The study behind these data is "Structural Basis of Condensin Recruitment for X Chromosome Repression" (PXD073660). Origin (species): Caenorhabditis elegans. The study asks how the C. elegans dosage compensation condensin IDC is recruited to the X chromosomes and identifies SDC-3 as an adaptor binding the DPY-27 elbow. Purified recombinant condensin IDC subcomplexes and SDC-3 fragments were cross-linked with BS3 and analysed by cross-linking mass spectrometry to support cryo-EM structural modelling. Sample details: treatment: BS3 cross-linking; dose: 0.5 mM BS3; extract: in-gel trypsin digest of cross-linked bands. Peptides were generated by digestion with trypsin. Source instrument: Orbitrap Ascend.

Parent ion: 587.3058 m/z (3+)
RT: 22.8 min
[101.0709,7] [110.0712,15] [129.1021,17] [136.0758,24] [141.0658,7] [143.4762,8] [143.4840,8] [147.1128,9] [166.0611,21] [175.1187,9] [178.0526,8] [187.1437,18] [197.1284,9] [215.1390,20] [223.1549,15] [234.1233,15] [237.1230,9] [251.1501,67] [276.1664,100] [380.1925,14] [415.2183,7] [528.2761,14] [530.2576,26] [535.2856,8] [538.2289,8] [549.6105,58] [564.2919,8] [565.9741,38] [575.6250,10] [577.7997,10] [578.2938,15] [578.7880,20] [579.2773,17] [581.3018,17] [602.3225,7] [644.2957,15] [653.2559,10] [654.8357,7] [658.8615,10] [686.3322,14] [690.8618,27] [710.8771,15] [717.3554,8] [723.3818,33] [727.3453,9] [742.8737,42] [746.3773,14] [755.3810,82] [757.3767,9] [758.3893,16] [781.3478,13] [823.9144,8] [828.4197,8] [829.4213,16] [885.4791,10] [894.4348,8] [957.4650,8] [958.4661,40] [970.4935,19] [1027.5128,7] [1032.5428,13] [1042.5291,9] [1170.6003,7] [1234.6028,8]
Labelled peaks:
immonium H	110.07
y1	175.12
a2	223.15
b2	251.15
y2	276.17
b3	380.19
y4	538.23
y13+++	549.61
parent-CH4SO+++	565.97
parent-H2O+++	581.30
y5	653.26
y11-CH4SO++	658.86
y11++	690.86
y6-CH4SO	717.36
y12-CH4SO++	723.38
b12++	742.87
y12-H2O++	746.38
y12++	755.38
y6	781.35
y13++	823.91
y7	894.43
Peptide candidates:
1. LHESITK[Carbamidomethyl]LKDM[Oxidation]DTR (70%)
Precursor neutral mass: 1758.896 Da